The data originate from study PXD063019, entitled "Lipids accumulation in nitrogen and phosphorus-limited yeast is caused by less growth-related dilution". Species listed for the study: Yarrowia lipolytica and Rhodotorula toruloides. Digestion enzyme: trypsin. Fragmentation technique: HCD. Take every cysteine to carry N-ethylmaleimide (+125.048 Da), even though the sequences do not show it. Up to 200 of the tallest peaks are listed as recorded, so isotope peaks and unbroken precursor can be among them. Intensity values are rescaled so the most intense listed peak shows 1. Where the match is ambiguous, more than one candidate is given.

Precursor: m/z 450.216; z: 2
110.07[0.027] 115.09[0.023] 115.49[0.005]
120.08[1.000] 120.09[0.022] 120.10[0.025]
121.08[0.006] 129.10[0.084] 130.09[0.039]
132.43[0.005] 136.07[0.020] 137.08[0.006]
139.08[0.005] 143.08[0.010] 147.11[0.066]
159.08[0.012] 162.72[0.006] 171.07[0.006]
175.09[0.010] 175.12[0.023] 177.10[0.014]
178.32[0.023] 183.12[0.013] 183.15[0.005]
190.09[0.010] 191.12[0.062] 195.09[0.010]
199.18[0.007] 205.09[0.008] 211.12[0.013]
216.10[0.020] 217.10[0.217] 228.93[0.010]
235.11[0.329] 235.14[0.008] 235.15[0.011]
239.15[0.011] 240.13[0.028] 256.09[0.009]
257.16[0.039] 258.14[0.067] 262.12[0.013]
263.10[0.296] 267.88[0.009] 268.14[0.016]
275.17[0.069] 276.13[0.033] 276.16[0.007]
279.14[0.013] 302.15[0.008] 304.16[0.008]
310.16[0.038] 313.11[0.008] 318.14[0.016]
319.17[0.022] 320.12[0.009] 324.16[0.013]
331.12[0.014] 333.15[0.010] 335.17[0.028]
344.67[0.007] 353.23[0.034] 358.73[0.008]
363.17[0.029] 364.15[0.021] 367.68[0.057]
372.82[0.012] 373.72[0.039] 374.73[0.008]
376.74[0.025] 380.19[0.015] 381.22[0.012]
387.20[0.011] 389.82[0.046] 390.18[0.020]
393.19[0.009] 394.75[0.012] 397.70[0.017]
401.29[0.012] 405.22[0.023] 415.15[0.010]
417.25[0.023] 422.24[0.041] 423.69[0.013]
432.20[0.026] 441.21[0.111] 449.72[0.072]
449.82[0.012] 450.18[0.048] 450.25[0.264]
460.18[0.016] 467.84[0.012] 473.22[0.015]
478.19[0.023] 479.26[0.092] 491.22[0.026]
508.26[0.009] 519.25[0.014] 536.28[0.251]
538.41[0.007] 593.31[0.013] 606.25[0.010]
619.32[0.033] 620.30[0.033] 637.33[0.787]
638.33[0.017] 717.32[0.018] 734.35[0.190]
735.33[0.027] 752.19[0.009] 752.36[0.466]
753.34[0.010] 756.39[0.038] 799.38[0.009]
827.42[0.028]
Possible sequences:
- FDTGGFQK: 0.99
Modifications: none; Formula: C41H58N10O13; Cleavages seen: 7 of 7; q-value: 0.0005
Matched peaks:
m/z 147.11: y1
m/z 275.17: y2
m/z 422.24: y3
m/z 479.26: y4
m/z 240.13: y4 2+
m/z 536.28: y5
m/z 637.33: y6
m/z 319.17: y6 2+
m/z 752.36: y7
m/z 263.10: b2
m/z 364.15: b3
m/z 478.19: b5
m/z 129.10: y1-H2O
m/z 130.09: y1-NH3
m/z 257.16: y2-H2O
m/z 258.14: y2-NH3
m/z 519.25: y5-NH3
m/z 619.32: y6-H2O
m/z 620.30: y6-NH3
m/z 310.16: y6-H2O 2+
m/z 734.35: y7-H2O
m/z 735.33: y7-NH3
m/z 367.68: y7-H2O 2+
m/z 460.18: b5-H2O
m/z 235.11: a2
m/z 441.21: p-H2O 2+
m/z 159.08: int TG
m/z 177.10: int GF-CO
m/z 205.09: int GF
m/z 216.10: int TGG
m/z 262.12: int GGF
m/z 276.13: int FQ
m/z 331.12: int DTGG
m/z 333.15: int GFQ
m/z 363.17: int TGGF
m/z 390.18: int GGFQ
m/z 120.08: imm. F
m/z 121.08: imm. F iso1
m/z 638.33: y6 iso1